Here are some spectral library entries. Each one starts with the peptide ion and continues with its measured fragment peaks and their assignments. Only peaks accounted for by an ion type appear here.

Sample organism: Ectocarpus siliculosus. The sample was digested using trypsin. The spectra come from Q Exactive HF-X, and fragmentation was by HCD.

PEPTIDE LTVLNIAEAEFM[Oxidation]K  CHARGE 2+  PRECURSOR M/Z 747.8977
120.081: 36 <immonium F>; 129.103: 18 <y1-H2O>; 130.087: 6 <y1-NH3>; 147.113: 13 <y1>; 173.129: 11 <TV-CO internal>; 183.113: 10 <TV-H2O internal>; 185.165: 15 <VL-CO internal>; 187.144: 28 <a2>;
197.129: 48 <b2-H2O>; 200.140: 13 <LN-CO internal>; 201.124: 16 <TV internal>; 213.160: 12 <VL internal>; 215.139: 50 <b2>; 228.135: 29 <LN internal>; 294.149: 17 <y2>; 296.197: 100 <b3-H2O>;
314.207: 27 <b3>; 327.203: 17 <VLN internal>; 341.219: 8 <LNI internal>; 377.221: 8 <y3-CH4SO>; 399.297: 7 <a4>; 427.290: 9 <b4>; 441.217: 24 <y3>; 523.325: 8 <b5-H2O>;
524.312: 11 <b5-NH3>; 541.339: 10 <b5>; 570.259: 13 <y4>; 577.297: 10 <y5-CH4SO>; 641.295: 23 <y5>; 654.416: 4 <b6>; 706.340: 13 <y6-CH4SO>; 770.337: 23 <y6>;
777.379: 41 <y7-CH4SO>; 841.375: 67 <y7>; 890.458: 13 <y8-CH4SO>; 954.461: 23 <y8>; 1004.503: 30 <y9-CH4SO>; 1051.468: 6 <y9-NH3>; 1068.504: 38 <y9>; 1117.589: 15 <y10-CH4SO>;
1181.586: 23 <y10>; 1216.663: 7 <y11-CH4SO>
Estimated confidence: 99%